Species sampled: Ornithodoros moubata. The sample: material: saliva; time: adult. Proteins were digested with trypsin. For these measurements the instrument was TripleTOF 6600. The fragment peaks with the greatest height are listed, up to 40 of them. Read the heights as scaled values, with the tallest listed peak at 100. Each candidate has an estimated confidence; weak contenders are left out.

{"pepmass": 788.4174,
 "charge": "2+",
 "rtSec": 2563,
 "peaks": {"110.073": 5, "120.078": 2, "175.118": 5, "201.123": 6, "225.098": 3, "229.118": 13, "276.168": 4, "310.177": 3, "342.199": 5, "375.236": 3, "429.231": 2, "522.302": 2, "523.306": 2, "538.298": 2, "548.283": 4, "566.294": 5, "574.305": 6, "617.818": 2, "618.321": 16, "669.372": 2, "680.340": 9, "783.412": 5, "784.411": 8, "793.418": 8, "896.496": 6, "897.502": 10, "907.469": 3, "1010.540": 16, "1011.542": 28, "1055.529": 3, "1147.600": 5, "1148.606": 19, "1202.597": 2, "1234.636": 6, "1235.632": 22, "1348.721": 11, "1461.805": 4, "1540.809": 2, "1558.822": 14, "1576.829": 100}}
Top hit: DLLSHNLNFFVTR
Assignment confidence: 0.99
Explained intensity: 34% | Backbone bonds with an ion: 11 of 12 | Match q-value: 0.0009 | Protein's organism: Ornithodoros moubata | Precursor neutral mass: 1574.820 Da | Order taken from the database: D1-L2
Explained peaks:
1010.540,y8
229.118,b2
680.340,b6
793.418,b7
201.123,a2
574.305,y9++
1234.636,y10
896.496,y7
110.073,immonium H
566.294,b5
175.118,y1
783.412,y6
1147.600,y9
342.199,b3
276.168,y2
548.283,b5-H2O
907.469,b8
375.236,y3
669.372,y5
120.078,immonium F
617.818,y10++
522.302,y4
538.298,a5
429.231,b4